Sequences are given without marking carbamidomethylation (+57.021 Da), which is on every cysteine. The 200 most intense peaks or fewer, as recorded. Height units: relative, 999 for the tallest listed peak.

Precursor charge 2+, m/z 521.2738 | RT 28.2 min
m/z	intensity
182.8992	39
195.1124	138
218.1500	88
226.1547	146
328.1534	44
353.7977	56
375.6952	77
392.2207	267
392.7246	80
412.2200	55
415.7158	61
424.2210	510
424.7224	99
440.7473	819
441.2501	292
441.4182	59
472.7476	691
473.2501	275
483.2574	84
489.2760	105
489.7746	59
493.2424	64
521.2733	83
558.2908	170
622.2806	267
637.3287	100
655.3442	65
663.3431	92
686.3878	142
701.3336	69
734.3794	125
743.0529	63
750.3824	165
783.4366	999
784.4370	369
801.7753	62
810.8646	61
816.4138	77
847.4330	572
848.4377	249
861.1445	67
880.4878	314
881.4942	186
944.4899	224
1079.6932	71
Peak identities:
| m/z | ion |
|---|---|
| 218.1500 | y2 +AK |
| 493.2424 | y4 +QM[Oxidation] |
| 622.2806 | y5 +E |
| 750.3824 | y6 +K |
| 375.6952 | y6^2 |
| 847.4330 | y7 +P |
| 424.2210 | y7^2 |
| 944.4899 | y8 +P |
| 472.7476 | y8^2 |
| 195.1124 | b2 +PP |
| 558.2908 | y5-64 |
| 686.3878 | y6-64 |
| 783.4366 | y7-64 |
| 392.2207 | y7-64^2 |
| 880.4878 | y8-64 |
| 440.7473 | y8-64^2 |
| 489.2760 | parent-64^2 |
| 521.2733 | parent^2 |
| 483.2574 | int. PKEQ |
| 701.3336 | int. PKEQM[Oxidation]A |
| 392.7246 | y7-64^2 isotope |
| 424.7224 | y7^2 isotope |
| 441.2501 | y8-64^2 isotope |
| 473.2501 | y8^2 isotope |
| 489.7746 | parent-64^2 isotope |
| 784.4370 | y7-64 isotope |
| 848.4377 | y7 isotope |
| 881.4942 | y8-64 isotope |
Likeliest peptide: PPPKEQM[Oxidation]AK - confident, 99%
Mods: oxidation on M7; Calculated monoisotopic mass: 1040.5325 Da; Precursor error: +0.6 ppm; Explained intensity: 86%; Cleavages seen: 6 of 8; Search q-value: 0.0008; Residues the ladder does not order: Q6-M7, A8-K9

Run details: The protein sample was treated with trypsin for digestion. Fragmentation by HCD; spectra measured on Q Exactive.